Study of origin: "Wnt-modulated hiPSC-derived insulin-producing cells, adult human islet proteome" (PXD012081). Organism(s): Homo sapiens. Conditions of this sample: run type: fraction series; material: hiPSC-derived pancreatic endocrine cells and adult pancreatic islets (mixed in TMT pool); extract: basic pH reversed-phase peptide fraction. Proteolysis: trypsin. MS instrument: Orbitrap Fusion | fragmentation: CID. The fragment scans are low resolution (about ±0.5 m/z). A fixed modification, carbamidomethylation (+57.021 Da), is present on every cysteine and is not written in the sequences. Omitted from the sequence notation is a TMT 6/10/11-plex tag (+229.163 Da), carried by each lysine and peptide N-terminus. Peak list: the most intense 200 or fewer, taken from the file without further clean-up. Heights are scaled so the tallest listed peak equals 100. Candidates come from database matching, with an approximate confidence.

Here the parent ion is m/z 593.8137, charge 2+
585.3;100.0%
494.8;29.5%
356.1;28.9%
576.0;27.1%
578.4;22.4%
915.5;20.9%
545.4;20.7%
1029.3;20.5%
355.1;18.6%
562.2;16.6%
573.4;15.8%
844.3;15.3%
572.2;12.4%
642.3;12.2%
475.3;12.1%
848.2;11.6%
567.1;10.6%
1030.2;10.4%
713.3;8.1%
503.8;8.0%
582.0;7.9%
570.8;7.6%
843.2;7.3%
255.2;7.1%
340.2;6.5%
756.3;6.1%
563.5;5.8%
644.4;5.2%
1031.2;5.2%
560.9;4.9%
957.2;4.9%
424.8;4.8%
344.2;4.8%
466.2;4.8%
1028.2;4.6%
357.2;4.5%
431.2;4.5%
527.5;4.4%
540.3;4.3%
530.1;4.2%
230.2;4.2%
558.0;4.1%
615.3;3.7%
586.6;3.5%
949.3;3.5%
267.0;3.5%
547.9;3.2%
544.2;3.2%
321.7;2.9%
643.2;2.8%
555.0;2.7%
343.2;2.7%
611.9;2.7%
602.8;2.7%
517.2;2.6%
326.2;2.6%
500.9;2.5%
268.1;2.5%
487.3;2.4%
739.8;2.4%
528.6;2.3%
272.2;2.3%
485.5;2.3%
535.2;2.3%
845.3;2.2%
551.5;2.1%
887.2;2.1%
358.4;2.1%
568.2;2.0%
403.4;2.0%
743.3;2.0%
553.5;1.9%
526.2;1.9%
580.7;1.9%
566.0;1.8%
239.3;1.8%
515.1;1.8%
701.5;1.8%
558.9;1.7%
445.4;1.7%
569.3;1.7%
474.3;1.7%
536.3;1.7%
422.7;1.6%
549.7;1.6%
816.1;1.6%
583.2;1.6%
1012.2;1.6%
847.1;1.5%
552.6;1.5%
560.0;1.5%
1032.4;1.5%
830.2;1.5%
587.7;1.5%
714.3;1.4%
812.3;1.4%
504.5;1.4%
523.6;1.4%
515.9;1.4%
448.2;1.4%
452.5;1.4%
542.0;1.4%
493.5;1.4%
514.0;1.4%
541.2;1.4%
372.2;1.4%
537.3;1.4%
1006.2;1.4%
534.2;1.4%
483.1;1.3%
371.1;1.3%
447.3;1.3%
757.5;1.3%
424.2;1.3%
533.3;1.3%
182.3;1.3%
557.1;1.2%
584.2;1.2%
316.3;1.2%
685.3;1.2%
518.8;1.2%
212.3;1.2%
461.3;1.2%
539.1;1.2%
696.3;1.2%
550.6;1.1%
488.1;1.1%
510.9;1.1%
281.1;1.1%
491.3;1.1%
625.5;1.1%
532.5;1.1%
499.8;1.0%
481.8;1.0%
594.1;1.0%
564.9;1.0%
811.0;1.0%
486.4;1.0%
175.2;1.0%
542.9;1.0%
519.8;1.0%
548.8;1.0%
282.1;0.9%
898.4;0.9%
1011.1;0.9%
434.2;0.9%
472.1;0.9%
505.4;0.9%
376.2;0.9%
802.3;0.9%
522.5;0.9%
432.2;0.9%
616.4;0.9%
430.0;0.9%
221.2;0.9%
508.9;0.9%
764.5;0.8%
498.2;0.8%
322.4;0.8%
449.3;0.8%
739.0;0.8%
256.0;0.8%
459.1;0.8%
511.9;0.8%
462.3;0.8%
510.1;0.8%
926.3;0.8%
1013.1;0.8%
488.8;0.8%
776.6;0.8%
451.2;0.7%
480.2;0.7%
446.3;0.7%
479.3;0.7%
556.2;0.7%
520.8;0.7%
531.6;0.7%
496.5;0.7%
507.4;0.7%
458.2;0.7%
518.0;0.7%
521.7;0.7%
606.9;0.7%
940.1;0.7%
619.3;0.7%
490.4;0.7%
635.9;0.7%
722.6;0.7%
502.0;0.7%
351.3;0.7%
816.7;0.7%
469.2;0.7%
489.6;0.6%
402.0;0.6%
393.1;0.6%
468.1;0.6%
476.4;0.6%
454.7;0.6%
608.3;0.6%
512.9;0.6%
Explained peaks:
272.2 y(2) +PR
343.2 y(3) +A
756.3 y(7)
843.2 y(8) +S
344.2 b(1) +N
431.2 b(2) +S
713.3 b(5) +NPA
844.3 b(6) +M
915.5 b(7) +A
517.2 a(3)
545.4 b(3) or y(5)
642.3 y(6) or b(4)
432.2 b(2) 13C
714.3 b(5) 13C
757.5 y(7) 13C
845.3 b(6) 13C
Top candidate: NSNPAMAPR
Estimated probability: 99%
Elemental formula: C46[13C]4H84N15[15N]O15S
Mass error: +0.1 ppm
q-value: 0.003
From protein: Somatostatin (SST, P61278)
Residues: 91-99
Protein's organism: Homo sapiens
Residues whose order the peaks leave open: N3-A5, P8-R9